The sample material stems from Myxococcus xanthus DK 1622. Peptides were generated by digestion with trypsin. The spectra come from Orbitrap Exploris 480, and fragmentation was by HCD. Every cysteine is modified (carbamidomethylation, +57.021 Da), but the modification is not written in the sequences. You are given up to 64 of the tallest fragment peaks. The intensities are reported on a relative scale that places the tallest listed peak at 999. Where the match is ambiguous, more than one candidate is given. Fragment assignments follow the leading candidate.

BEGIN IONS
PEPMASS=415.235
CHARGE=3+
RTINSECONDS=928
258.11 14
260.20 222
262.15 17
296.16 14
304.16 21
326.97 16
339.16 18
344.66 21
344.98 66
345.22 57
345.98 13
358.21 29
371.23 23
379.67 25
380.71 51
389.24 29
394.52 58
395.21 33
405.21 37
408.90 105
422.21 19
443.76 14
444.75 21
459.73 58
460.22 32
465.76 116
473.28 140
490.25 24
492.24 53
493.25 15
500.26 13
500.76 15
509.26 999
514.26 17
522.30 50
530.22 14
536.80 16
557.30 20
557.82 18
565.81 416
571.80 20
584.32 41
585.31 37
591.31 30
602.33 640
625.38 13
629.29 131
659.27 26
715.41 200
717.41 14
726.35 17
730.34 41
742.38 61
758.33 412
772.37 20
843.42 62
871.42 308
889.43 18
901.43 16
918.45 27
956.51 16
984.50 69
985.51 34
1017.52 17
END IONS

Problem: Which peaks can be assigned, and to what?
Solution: y2 at 260.20; y3-H2O at 371.23; y3 at 389.24; y6++ at 395.21; y7++ at 459.73; y8-H2O++ at 500.26; y8-NH3++ at 500.76; y8++ at 509.26; int. VERE at 514.26; int. ERED at 530.22; y9++ at 565.81; y7-NH3 at 901.43; y7 at 918.45; a8 at 956.51; b8 at 984.50; y8 at 1017.52

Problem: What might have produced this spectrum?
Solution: LIVEREDEIK
Est. probability: 99%

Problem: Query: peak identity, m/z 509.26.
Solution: That's y8++ at m/z 509.26, in other words the last 8 residues (VEREDEIK), charge 2+.

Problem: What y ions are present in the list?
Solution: y2, y3, y6, y7, y8 and y9.

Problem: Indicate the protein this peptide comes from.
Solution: DNA topoisomerase 1 (topA, Q1D812), residues 633 to 642.